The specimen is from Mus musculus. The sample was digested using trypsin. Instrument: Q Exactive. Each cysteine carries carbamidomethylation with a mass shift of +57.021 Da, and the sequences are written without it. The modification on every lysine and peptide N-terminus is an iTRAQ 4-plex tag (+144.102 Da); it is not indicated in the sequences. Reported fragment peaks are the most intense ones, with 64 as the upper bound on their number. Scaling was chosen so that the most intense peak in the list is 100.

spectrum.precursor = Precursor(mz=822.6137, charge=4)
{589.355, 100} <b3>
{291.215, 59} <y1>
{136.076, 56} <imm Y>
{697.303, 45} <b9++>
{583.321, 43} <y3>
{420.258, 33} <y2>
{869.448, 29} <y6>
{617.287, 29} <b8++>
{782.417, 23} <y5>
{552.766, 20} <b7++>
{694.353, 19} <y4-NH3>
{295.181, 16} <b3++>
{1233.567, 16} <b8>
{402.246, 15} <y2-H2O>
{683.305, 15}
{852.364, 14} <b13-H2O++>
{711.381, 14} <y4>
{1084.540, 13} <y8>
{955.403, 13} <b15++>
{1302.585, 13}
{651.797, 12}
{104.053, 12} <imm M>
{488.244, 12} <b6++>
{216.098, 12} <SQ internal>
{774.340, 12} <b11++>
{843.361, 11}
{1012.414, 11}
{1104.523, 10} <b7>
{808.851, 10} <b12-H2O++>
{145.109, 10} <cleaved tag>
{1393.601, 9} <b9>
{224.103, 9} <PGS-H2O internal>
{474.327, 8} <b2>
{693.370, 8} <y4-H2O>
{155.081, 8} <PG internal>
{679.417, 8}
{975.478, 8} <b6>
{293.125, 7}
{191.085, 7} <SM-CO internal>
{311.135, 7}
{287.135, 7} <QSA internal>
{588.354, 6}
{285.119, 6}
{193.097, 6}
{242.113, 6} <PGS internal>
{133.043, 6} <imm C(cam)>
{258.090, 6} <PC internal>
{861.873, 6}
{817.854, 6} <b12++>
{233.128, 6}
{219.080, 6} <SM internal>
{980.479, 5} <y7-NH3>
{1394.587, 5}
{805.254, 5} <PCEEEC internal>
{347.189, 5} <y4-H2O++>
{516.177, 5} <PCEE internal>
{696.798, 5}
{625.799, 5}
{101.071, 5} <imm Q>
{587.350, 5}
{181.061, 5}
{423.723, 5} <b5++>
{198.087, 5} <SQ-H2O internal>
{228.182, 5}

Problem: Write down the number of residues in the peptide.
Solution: 25 amino acid residues.

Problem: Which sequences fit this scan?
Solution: GKDPCEEECPGSSMGYMSQSAQYEK
Confidence: 99%

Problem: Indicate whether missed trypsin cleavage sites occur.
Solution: 1, namely after K2.

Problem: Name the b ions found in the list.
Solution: b2, b3, b5, b6, b7, b8, b9, b11, b12 and b15.